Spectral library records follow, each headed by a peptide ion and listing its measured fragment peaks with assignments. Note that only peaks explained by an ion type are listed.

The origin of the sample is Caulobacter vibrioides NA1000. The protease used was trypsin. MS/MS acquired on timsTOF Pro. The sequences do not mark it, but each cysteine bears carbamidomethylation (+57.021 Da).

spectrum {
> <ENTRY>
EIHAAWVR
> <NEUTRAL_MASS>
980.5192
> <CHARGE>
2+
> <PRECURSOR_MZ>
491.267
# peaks
215.137   2 <a2> | 251.148   2 <int. IH> | 257.159   7 <y2-NH3> | 258.122   2 <int. AW> | 329.163   3 <int. AAW> | 362.184   17 <b3-H2O> | 370.203   28 <y6++> | 380.192   13 <b3> |
426.749   2 <y7++> | 433.220   3 <b4-H2O> | 443.239   2 <y3-NH3> | 451.227   7 <b4> | 460.264   11 <y3> | 514.278   2 <y4-NH3> | 522.265   5 <b5> | 531.306   44 <y4> |
602.340   100 <y5> | 739.401   36 <y6>
}
Confidence: very high